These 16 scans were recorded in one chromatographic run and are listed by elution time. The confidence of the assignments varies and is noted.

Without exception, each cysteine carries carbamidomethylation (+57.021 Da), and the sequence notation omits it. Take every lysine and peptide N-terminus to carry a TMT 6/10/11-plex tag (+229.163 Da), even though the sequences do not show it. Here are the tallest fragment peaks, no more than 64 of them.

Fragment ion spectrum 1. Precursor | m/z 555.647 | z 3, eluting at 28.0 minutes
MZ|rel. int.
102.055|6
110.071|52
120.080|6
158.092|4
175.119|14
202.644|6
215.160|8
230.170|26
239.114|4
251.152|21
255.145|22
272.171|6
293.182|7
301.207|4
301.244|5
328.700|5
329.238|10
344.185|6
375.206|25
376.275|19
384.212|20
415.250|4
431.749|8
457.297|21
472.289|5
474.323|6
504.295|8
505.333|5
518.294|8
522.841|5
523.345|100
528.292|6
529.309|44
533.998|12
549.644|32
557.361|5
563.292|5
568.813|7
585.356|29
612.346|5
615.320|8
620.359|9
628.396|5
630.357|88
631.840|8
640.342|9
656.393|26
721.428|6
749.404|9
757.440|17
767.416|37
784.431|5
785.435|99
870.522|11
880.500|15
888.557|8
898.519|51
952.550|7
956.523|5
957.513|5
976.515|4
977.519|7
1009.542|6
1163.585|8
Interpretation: VQQAELHTGSLPR, 0.99
Molecular formula: C69[13C]4H122N21[15N]O22 | Monoisotopic mass: 1663.9209 Da | Organism: Felis catus | Precursor neutral mass: 1663.919 Da
Fragment matches: b5 at 785.44, y6 at 630.36, immonium H at 110.07, b6 at 898.52, y5 at 529.31, y7 at 767.42, parent-H2O^3 at 549.64, b3 at 585.36, cleaved tag at 230.17, b4 at 656.39, y7-H2O^2 at 375.21, y2-NH3 at 255.15, b2 at 457.30, int. LH at 251.15, y7^2 at 384.21, a5 at 757.44, y8 at 880.50, y1 at 175.12, a6 at 870.52, b1 at 329.24, y7-H2O at 749.40, y8-H2O^2 at 431.75, b7^2 at 518.29, b10-H2O^2 at 631.84, b8^2 at 568.81, y2 at 272.17, y9 at 1009.54, immonium E at 102.06, a3 at 557.36, a1 at 301.24, a4 at 628.40, y4 at 472.29, y6-H2O at 612.35, y1-NH3 at 158.09, int. HT at 239.11

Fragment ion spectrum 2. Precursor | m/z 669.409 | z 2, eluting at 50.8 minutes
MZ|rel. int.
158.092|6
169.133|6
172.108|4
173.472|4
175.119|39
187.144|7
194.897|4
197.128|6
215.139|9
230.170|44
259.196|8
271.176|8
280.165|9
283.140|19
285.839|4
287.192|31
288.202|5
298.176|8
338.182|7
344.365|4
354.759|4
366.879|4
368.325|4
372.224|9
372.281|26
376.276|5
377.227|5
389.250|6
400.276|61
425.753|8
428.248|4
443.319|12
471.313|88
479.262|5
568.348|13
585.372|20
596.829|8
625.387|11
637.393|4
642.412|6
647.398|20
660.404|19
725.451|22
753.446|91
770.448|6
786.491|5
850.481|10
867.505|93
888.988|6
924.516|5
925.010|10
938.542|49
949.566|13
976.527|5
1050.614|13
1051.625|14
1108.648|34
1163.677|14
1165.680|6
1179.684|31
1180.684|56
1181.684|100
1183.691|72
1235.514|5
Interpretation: GLAPGQPVTLR, 0.99
Molecular formula: C57[13C]4H105N16[15N]O16 | Monoisotopic mass: 1336.8030 Da | Organism: Felis catus | Precursor neutral mass: 1336.803 Da
Fragment matches: y8 at 867.51, b6 at 753.45, b3 at 471.31, b2 at 400.28, y9 at 938.54, cleaved tag at 230.17, y1 at 175.12, b1 at 287.19, a2 at 372.28, a6 at 725.45, y5 at 585.37, int. PGQ at 283.14, parent-H2O^2 at 660.40, y10 at 1051.63, b8 at 949.57, y5-NH3 at 568.35, b9 at 1050.61, a3 at 443.32, b5 at 625.39, y8-NH3 at 850.48, int. TL at 215.14, int. PVT-H2O at 280.17, y3-NH3 at 372.22, a1 at 259.20, y2-NH3 at 271.18, int. PVT at 298.18, int. TL-CO at 187.14, y3 at 389.25, int. PV at 197.13, y7 at 770.45, y1-NH3 at 158.09, int. PV-CO at 169.13, int. PGQPV at 479.26, y2 at 288.20

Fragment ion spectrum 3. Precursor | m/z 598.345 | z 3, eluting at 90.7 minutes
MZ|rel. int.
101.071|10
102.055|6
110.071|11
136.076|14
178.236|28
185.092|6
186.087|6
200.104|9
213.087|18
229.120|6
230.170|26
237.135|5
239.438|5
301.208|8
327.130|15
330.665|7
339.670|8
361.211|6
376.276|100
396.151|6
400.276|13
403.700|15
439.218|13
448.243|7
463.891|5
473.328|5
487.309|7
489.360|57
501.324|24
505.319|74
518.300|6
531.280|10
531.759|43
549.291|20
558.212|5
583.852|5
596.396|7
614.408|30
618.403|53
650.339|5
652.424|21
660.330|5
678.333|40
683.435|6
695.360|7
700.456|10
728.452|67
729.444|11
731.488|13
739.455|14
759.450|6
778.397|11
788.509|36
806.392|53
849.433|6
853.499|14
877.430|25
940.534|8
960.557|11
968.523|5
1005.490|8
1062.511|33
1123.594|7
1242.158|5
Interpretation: AVTLNPDNSYIK, 0.99
Molecular formula: C75[13C]8H135N17[15N]2O24 | Monoisotopic mass: 1792.0136 Da | Organism: Felis catus | Precursor neutral mass: 1792.013 Da
Fragment matches: y1 at 376.28, b5 at 728.45, y2 at 489.36, b4 at 614.41, cleaved tag at 230.17, b3 at 501.32, y3 at 652.42, int. NPD at 327.13, y4 at 739.46, y5 at 853.50, immonium Y at 136.08, b2 at 400.28, a5 at 700.46, b7 at 940.53, b1 at 301.21, b4-H2O at 596.40, b9-H2O at 1123.59, y6 at 968.52, a3 at 473.33

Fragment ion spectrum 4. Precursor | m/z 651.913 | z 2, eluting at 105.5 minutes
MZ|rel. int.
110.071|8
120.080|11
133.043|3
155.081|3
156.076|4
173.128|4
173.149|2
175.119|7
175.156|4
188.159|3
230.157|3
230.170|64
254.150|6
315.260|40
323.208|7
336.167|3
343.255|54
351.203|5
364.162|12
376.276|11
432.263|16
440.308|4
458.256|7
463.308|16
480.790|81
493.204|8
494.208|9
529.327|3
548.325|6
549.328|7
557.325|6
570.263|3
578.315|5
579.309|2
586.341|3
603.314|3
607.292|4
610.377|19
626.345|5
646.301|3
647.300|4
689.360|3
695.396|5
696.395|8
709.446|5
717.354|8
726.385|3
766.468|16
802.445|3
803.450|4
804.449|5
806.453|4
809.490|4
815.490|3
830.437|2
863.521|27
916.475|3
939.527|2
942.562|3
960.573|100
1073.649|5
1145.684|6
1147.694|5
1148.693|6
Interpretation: IPPGVFSK, 0.99
Molecular formula: C57[13C]8H105N11[15N]2O14 | Monoisotopic mass: 1301.8113 Da | Organism: Felis catus | Precursor neutral mass: 1301.811 Da
Fragment matches: y7 at 960.57, y7^2 at 480.79, cleaved tag at 230.17, b1 at 343.26, a1 at 315.26, y6 at 863.52, y3 at 610.38, y6^2 at 432.26, y5 at 766.47, y2 at 463.31, y1 at 376.28, immonium F at 120.08, int. PGV at 254.15, int. PPGV at 351.20, y4 at 709.45, b2 at 440.31, int. PG at 155.08, y7-H2O at 942.56

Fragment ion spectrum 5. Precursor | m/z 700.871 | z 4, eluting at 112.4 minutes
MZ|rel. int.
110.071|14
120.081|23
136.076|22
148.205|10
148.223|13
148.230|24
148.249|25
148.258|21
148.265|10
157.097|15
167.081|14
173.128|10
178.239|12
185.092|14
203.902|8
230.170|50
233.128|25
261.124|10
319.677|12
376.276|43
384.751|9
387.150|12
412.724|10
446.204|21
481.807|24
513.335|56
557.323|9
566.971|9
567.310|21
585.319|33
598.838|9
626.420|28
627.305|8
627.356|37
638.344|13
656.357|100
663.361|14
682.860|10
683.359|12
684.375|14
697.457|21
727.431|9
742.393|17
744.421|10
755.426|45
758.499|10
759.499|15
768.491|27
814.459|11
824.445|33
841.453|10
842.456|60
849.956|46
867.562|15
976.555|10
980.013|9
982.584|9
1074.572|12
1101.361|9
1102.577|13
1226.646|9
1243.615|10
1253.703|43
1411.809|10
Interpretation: GGPGSAVSPYPSFNPSSDVAALHK, 0.99
Molecular formula: C120[13C]8H196N30[15N]2O38 | Monoisotopic mass: 2799.4597 Da | Precursor neutral mass: 2799.455 Da
Fragment matches: b6 at 656.36, b8 at 842.46, y2 at 513.34, cleaved tag at 230.17, y14^2 at 849.96, b7 at 755.43, y1 at 376.28, y10 at 1253.70, y10^2 at 627.36, b5 at 585.32, b8-H2O at 824.45, y3 at 626.42, y5 at 768.49, int. PY-CO at 233.13, immonium F at 120.08, immonium Y at 136.08, int. PSFN at 446.20, b5-H2O at 567.31, y4 at 697.46, int. SP-CO at 157.10, y6 at 867.56, int. SP at 185.09, immonium H at 110.07, int. SP-H2O at 167.08, y11^2 at 684.38, b10 at 1102.58, b6-H2O at 638.34, int. PSSD at 387.15, a10 at 1074.57, a8 at 814.46, int. PY at 261.12, y5^2 at 384.75, y14^3 at 566.97, a7 at 727.43, a5 at 557.32, y16^2 at 980.01, y7 at 982.58

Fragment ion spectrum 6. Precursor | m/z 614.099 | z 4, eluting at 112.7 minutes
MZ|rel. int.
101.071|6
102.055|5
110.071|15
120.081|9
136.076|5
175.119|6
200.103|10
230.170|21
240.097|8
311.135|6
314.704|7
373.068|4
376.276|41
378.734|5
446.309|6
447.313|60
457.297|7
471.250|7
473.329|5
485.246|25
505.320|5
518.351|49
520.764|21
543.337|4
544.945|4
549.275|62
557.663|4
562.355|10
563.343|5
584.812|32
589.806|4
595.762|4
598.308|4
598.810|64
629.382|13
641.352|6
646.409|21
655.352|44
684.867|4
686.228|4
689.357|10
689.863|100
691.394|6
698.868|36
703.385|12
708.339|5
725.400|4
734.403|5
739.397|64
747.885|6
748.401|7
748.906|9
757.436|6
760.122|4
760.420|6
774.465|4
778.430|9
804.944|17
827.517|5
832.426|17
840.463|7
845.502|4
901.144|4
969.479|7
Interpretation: GTLSDEHAGVISVLAQQAAK, 0.99
Molecular formula: C101[13C]8H183N27[15N]2O34 | Monoisotopic mass: 2452.3691 Da | Organism: Felis catus | Precursor neutral mass: 2452.367 Da
Fragment matches: b12-H2O^2 at 689.86, b10^2 at 598.81, b13-H2O^2 at 739.40, b9^2 at 549.28, y2 at 447.31, y3 at 518.35, b11^2 at 655.35, y1 at 376.28, b12^2 at 698.87, b7^2 at 485.25, y4 at 646.41, cleaved tag at 230.17, b8^2 at 520.76, b14^2 at 804.94, b6 at 832.43, immonium H at 110.07, b5 at 703.39, int. AQ at 200.10, b13^2+i at 748.91, b15^2 at 840.46, b7 at 969.48, b13^2 at 748.40, y5-NH3 at 757.44, immonium Q at 101.07, immonium E at 102.06, a3 at 473.33, y6 at 845.50, b10-H2O^2 at 589.81, y5 at 774.47

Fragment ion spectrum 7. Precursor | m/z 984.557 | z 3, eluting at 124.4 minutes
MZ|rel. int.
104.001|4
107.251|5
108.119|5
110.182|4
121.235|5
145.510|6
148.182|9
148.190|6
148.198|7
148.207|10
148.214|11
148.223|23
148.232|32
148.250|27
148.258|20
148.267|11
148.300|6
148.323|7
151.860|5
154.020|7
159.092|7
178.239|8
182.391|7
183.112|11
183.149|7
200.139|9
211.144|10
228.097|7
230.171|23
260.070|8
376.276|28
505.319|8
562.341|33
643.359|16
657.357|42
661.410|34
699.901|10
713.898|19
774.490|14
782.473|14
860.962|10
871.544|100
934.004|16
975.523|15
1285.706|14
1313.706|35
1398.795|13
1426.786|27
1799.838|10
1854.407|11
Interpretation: VRPAEPFTGELPSQQTLPIVGEK, 0.90
Molecular formula: C128[13C]8H221N31[15N]2O39 | Monoisotopic mass: 2950.6534 Da | Organism: Felis catus | Precursor neutral mass: 2950.649 Da
Fragment matches: y6 at 871.54, b10^2 at 657.36, b10 at 1313.71, y4 at 661.41, y3 at 562.34, y1 at 376.28, b11 at 1426.79, cleaved tag at 230.17, b11^2 at 713.90, b15^2 at 934.00, b16-H2O^2 at 975.52, b5 at 782.47, a10 at 1285.71, y5 at 774.49, a11 at 1398.80, int. LP at 211.14, b14-H2O^2 at 860.96, y2 at 505.32, int. LP-CO at 183.15

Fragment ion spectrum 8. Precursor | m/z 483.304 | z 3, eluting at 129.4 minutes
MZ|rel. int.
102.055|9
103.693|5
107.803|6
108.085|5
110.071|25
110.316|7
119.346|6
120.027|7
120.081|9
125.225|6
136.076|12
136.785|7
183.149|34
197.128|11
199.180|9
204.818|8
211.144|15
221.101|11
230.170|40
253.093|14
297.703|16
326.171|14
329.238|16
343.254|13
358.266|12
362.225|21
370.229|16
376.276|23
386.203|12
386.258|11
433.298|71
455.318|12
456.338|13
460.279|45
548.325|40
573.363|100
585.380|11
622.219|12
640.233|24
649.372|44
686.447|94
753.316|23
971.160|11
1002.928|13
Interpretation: VMILITDGK, 0.99
Molecular formula: C60[13C]8H120N12[15N]2O17S | Monoisotopic mass: 1446.8886 Da | Organism: Felis catus | Precursor neutral mass: 1446.890 Da
Fragment matches: b3 at 573.36, b4 at 686.45, y2 at 433.30, b2 at 460.28, y4 at 649.37, y3 at 548.33, cleaved tag at 230.17, y1 at 376.28, b1 at 329.24, y1-H2O at 358.27

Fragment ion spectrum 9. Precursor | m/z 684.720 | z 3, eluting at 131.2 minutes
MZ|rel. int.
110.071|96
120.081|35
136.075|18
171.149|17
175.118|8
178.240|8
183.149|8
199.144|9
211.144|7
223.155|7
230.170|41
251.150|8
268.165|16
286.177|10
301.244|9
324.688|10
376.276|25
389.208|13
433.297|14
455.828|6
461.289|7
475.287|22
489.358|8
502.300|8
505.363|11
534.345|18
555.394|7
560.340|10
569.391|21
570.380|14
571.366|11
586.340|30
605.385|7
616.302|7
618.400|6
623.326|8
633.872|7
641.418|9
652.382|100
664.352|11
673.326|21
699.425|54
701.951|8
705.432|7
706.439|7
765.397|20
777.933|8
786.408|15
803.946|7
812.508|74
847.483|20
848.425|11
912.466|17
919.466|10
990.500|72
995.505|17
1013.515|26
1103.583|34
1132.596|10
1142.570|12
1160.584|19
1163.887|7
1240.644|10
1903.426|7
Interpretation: GGELLLHIGFLGPSQER, 0.99
Molecular formula: C90[13C]4H151N24[15N]O26 | Monoisotopic mass: 2051.1367 Da | Organism: Felis catus | Precursor neutral mass: 2051.138 Da
Fragment matches: immonium H at 110.07, b6 at 812.51, y9 at 990.50, b5 at 699.43, cleaved tag at 230.17, immonium F at 120.08, y10 at 1103.58, b4 at 586.34, b7^2 at 475.29, y6 at 673.33, int. LGP at 268.17, y7 at 786.41, b9^2 at 560.34, y11 at 1240.64, y1 at 175.12, int. LH at 251.15, y5 at 616.30, int. LH-CO at 223.16, b10^2 at 633.87

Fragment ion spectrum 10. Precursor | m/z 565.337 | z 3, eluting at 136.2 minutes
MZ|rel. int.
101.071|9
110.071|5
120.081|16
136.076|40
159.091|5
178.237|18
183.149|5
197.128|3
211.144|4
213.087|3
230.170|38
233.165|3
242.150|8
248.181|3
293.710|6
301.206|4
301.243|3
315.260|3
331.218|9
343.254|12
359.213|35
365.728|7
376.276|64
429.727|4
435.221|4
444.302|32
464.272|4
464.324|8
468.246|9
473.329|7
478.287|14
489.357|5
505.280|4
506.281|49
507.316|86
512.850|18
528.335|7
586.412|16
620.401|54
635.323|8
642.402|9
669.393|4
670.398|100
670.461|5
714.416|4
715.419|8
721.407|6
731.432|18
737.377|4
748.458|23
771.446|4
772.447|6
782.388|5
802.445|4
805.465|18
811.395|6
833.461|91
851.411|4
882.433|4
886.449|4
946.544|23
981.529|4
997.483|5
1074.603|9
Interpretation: LTPEYLQLMK, 0.99
Molecular formula: C73[13C]8H134N14[15N]2O20S | Monoisotopic mass: 1692.9890 Da | Organism: Felis catus | Precursor neutral mass: 1692.989 Da
Fragment matches: b4 at 670.40, b5 at 833.46, y2 at 507.32, y1 at 376.28, y3 at 620.40, immonium Y at 136.08, cleaved tag at 230.17, b2 at 444.30, b6 at 946.54, y4 at 748.46, a5 at 805.47, y4-NH3 at 731.43, b1 at 343.25, immonium Q at 101.07, a4 at 642.40, b7 at 1074.60, int. LQ at 242.15, a1 at 315.26

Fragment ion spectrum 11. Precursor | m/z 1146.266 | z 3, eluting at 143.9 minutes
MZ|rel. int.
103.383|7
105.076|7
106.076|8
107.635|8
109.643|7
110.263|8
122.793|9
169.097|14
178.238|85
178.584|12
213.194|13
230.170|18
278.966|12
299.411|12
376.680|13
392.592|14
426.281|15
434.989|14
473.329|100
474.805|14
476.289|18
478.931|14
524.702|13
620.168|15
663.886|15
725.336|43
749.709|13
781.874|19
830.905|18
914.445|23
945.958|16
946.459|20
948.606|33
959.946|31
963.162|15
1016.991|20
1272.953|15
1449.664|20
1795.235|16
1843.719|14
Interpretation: CTEEGRWSVDLPVCLPVTCPPPAIPK, 0.60
Precursor neutral mass: 3435.776 Da
Fragment matches: y2 at 473.33, b10^2 at 725.34, y7 at 948.61, b14^2 at 959.95, b10 at 1449.66, b11^2 at 781.87, cleaved tag at 230.17, int. PPPAI at 476.29, y6^2 at 426.28, y7^2 at 474.81

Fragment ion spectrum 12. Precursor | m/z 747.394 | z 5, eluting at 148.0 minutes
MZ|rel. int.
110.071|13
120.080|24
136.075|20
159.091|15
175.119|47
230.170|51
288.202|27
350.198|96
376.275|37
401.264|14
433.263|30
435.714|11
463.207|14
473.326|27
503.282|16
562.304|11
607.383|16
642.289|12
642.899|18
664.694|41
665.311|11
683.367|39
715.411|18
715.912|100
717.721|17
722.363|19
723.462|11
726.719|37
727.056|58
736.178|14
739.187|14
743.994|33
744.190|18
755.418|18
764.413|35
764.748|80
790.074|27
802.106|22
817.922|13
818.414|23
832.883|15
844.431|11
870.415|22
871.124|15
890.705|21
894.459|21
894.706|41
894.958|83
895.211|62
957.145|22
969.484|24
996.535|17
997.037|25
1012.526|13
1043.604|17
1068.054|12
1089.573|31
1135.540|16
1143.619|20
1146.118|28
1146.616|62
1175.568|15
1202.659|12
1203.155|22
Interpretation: KYDEELEERLVEWIIVQCGADVGRPDR, 0.90
Molecular formula: C158[13C]8H264N42[15N]2O51S | Monoisotopic mass: 3731.9347 Da | Organism: Felis catus | Precursor neutral mass: 3731.934 Da
Fragment matches: y6^2 at 350.20, b14^3+i at 764.75, b14^2+i at 1146.62, b13^3+i at 727.06, cleaved tag at 230.17, y1 at 175.12, b12^3 at 664.69, b7^2 at 683.37, b13^3 at 726.72, b14^3 at 764.41, parent-NH3^5 at 743.99, b13^2 at 1089.57, b3^2 at 433.26, b14^2 at 1146.12, y20^3 at 790.07, b12^2+i at 997.04, b15^3 at 802.11, b15^2+i at 1203.16, immonium Y at 136.08, parent-NH3^5+i at 744.19, b12^2 at 996.54, immonium W at 159.09, b15^2 at 1202.66, b5^2 at 562.30
Further peaks fit a co-eluting peptide: YYGGAEVVDEIELLCQR/3 at m/z 748.38, with y3 at 463.21, y6 at 818.41, b6 at 870.42, b7 at 969.48, y9 at 1175.57

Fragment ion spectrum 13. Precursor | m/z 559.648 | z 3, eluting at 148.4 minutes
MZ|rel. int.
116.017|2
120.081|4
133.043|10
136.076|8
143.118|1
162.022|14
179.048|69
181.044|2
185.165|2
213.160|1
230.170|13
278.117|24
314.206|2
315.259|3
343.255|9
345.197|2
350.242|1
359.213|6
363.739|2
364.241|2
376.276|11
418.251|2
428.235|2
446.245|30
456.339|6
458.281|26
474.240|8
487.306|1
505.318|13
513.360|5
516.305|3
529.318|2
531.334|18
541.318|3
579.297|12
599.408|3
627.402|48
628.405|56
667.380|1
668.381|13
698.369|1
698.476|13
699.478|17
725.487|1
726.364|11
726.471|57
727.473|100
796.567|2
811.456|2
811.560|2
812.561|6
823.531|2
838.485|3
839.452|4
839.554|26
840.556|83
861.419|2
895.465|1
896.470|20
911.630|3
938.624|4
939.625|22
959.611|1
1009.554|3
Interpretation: FSDFLGLYEK, 0.90
Molecular formula: C75[13C]8H123N13[15N]2O21 | Monoisotopic mass: 1675.9227 Da | Organism: Felis catus | Precursor neutral mass: 1675.922 Da
Fragment matches: b6 at 896.47, cleaved tag at 230.17, y2 at 505.32, y3 at 668.38, b3 at 579.30, b4 at 726.36, y1 at 376.28, immonium Y at 136.08, b5 at 839.45, immonium F at 120.08, b7 at 1009.55, y5 at 838.49, a5 at 811.46, y2-H2O at 487.31, a4 at 698.37

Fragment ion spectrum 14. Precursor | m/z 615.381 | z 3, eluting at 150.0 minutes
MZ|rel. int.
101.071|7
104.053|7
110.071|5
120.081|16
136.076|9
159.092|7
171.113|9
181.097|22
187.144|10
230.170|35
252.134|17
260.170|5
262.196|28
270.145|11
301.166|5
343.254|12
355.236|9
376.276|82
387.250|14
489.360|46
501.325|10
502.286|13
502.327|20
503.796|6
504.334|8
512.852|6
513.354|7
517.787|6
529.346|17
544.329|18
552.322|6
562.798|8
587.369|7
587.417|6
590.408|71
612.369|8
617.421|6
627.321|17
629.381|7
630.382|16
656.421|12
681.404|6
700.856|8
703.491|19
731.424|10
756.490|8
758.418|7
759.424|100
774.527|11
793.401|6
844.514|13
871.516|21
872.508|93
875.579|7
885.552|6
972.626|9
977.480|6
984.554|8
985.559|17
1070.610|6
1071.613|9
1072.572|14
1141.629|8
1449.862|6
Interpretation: LWTEIPTAITIK, 0.99
Molecular formula: C82[13C]8H148N16[15N]2O22 | Monoisotopic mass: 1843.1225 Da | Organism: Felis catus | Precursor neutral mass: 1843.121 Da
Fragment matches: b4 at 759.42, b5 at 872.51, y1 at 376.28, y3 at 590.41, y2 at 489.36, cleaved tag at 230.17, y4 at 703.49, int. PTA-H2O at 252.13, b3 at 630.38, a5 at 844.51, b1 at 343.25, int. PTA at 270.15, y5 at 774.53, a4 at 731.42, y7 at 972.63, b3-H2O at 612.37, immonium W at 159.09, y6 at 875.58, b7 at 1070.61

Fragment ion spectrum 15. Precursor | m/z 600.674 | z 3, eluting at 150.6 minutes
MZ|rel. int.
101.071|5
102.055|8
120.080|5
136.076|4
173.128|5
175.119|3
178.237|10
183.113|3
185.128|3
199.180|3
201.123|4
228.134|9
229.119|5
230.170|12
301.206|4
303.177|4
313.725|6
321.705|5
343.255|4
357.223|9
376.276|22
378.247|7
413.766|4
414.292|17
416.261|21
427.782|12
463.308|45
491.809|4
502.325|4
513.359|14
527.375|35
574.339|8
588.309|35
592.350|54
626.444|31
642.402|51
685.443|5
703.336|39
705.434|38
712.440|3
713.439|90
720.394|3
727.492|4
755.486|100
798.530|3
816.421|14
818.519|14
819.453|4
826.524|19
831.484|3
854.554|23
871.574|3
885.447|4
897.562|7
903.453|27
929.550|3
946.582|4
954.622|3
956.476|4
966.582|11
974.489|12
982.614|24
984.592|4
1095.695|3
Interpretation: LAVEALASLDGDLAGR, 0.99
Molecular formula: C75[13C]4H135N20[15N]O26 | Monoisotopic mass: 1798.9992 Da | Organism: Felis catus | Precursor neutral mass: 1799.000 Da
Fragment matches: b5 at 713.44, b4 at 642.40, y7 at 703.34, y6 at 588.31, y9 at 903.45, y4 at 416.26, b6 at 826.52, b2 at 414.29, y8 at 816.42, b3 at 513.36, y10 at 974.49, cleaved tag at 230.17, b8-H2O at 966.58, immonium E at 102.06, b7 at 897.56, a5 at 685.44, int. VE at 229.12, int. SL-CO at 173.13, b8 at 984.59, y9-H2O at 885.45, int. SL at 201.12, b1 at 343.26, y10-H2O at 956.48, y3 at 303.18, int. SL-H2O at 183.11, a6 at 798.53, y1 at 175.12, int. AL at 185.13

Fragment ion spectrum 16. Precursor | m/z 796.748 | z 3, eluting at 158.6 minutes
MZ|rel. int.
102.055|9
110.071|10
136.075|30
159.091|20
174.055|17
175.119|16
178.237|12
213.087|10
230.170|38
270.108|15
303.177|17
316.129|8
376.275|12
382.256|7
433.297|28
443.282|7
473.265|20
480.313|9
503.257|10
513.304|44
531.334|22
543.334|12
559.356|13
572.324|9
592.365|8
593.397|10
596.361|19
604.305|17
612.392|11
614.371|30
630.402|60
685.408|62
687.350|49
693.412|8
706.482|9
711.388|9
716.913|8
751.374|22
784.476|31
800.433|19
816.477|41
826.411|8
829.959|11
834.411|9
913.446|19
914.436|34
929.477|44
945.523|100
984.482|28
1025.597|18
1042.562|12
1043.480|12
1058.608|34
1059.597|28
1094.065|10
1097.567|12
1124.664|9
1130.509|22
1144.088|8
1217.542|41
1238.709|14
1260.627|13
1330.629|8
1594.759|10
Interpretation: TVTVWELLSSEYFTAEQR, 0.99
Molecular formula: C106[13C]4H167N24[15N]O34 | Monoisotopic mass: 2387.2212 Da | Organism: Felis catus | Precursor neutral mass: 2387.222 Da
Fragment matches: b6 at 945.52, b4 at 630.40, b5 at 816.48, y10 at 1217.54, cleaved tag at 230.17, y7 at 914.44, b7 at 1058.61, immonium Y at 136.08, y6 at 751.37, b3 at 531.33, y9 at 1130.51, immonium W at 159.09, y5 at 604.31, y2 at 303.18, y1 at 175.12, y8 at 1043.48, b4-H2O at 612.39, y4 at 503.26, immonium E at 102.06, y11 at 1330.63

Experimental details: The sample derives from Felis catus. Recorded for this sample: material: kidney medulla. Proteins were digested with trypsin. Spectra from Orbitrap Fusion Lumos.